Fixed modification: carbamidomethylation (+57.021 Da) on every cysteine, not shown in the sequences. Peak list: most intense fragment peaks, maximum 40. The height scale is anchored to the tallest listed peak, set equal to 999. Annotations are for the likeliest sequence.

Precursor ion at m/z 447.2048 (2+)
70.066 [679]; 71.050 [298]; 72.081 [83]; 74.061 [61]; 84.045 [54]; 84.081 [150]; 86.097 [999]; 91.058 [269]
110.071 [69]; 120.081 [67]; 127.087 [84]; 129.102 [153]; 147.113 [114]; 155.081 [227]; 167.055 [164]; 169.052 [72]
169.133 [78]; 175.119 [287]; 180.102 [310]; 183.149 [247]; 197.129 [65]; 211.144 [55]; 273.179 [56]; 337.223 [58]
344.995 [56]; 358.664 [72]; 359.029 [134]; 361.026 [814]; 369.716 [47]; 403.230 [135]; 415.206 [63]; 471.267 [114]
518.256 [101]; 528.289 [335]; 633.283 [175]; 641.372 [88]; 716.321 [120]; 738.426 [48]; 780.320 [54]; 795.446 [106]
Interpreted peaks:
175.119	y1
403.230	y3
518.256	y4
633.283	y5
780.320	y6
716.321	y6-CH4SO
197.129	b2-CH4SO
415.206	precursor-CH4SO 2+
86.097	imm L/I
Hits:
1) IM[+15.9949]DDLDR	65%
2) LM[+15.9949]DDLDR	35%

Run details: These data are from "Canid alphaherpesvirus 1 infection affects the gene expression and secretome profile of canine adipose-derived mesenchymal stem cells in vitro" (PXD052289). Sample: Canis lupus familiaris. Experimental condition: material: secretome (conditioned medium) of adipose-derived mesenchymal stem cells; medium: DMEM low glucose. Cleavage enzyme: trypsin. For these measurements the instrument was Q Exactive Plus.